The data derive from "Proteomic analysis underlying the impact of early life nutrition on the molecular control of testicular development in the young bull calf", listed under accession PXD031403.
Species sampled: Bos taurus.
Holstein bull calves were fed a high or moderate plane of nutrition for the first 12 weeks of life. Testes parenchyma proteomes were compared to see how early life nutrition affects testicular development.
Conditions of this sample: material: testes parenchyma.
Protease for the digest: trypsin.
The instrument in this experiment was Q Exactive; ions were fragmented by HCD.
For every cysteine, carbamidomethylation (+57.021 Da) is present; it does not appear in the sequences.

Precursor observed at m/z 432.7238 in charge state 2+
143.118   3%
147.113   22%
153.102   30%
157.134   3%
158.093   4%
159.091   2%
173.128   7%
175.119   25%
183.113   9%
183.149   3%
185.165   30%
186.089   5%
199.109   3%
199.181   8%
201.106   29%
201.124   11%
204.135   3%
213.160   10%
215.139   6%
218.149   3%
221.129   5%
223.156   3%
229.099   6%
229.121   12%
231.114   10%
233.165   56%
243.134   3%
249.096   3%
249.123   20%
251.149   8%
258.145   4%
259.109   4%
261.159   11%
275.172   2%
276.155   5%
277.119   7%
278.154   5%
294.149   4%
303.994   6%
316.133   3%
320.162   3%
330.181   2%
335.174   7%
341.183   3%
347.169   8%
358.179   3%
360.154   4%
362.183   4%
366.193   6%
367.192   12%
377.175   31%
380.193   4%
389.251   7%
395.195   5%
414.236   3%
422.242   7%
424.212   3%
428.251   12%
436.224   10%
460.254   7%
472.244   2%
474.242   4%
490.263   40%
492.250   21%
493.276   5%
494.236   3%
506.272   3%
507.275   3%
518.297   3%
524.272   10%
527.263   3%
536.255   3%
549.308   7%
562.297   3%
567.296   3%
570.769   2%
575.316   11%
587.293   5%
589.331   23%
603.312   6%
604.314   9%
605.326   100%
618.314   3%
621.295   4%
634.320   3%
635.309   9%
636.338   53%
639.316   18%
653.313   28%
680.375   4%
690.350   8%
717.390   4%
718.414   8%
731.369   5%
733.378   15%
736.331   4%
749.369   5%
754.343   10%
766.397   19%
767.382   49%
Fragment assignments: 147.113 y1, 201.106 a2, 229.099 b2, 278.154 y2, 316.133 b3, 335.174 y3, 424.212 p-NH3²⁺, 436.224 y4, 549.308 y5, 587.293 b6, 636.338 y6, 749.369 y7-H2O, 767.382 y7
Assignment: PMSLTGMK
Estimated confidence: 0.90
Modified residues: none; Chemical formula: C36H65N9O11S2; Precursor error: +9.9 ppm; Intensity explained: 19%; Backbone bonds with an ion: 7 of 7; From protein: Alpha-2-antiplasmin (SERPINF2, P28800); Protein's organism: Bos taurus; Observed mass: 863.433 Da